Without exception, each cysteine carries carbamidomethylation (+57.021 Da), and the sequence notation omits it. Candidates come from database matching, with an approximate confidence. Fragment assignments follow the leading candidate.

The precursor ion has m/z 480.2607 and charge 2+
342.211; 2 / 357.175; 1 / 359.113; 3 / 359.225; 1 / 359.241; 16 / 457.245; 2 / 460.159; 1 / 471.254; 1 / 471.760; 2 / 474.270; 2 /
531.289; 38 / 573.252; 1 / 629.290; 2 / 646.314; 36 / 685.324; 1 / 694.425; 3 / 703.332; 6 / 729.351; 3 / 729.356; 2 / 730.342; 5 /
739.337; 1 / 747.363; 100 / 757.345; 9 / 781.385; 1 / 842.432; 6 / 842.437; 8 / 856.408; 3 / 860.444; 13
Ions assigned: {"y3": 359.24, "y4": 474.27, "y5": 531.29, "y6": 646.31, "y7": 747.36, "y8": 860.44, "y3-NH3": 342.21, "y4-NH3": 457.25, "y6-NH3": 629.29, "y7-H2O": 729.35, "y7-NH3": 730.34, "y8-H2O": 842.44, "p-H2O++": 471.25, "internal GDAL": 357.18}
Suggested sequence: VLTDGDALR
Match confidence: high, 99%
Runners-up: none
Bonds covered: 6 of 8

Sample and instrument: Organism: Caulobacter vibrioides NA1000. The sample: strain: NA1000; material: whole cells. The peptides come from proteins digested with trypsin. MS instrument: timsTOF Pro.